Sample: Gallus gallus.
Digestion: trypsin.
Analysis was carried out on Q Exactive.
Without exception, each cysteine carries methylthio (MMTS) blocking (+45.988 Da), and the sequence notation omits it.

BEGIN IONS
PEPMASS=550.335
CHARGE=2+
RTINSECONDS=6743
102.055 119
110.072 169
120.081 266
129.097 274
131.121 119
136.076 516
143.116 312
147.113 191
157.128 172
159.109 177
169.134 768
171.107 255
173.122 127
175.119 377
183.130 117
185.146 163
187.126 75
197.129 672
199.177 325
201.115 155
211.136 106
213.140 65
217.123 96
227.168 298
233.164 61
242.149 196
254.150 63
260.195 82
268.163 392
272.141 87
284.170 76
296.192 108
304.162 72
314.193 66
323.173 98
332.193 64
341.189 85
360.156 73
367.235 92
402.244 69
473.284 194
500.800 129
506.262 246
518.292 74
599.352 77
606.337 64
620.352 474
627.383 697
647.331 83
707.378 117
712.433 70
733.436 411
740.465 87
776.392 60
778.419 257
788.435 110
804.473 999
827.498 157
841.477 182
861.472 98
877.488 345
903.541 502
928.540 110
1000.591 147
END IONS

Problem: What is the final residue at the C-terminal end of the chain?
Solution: R (arginine).

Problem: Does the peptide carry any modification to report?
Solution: No modifications to list.

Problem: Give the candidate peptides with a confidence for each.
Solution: VPVALFALNR
Certainty: 99%

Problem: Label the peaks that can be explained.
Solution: 175.119 y1 | 402.244 y3 | 473.284 y4 | 620.352 y5 | 733.436 y6 | 804.473 y7 | 903.541 y8 | 1000.591 y9 | 500.800 y9(2+) | 197.129 b2 | 367.235 b4 | 627.383 b6 | 169.134 a2 | 599.352 internal PVALFA | 120.081 immonium F

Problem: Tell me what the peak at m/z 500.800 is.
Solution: Assignment for m/z 500.800: y9(2+), i.e. the last 9 residues (PVALFALNR), charge 2+.

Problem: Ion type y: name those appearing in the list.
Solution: y1, y3, y4, y5, y6, y7, y8 and y9.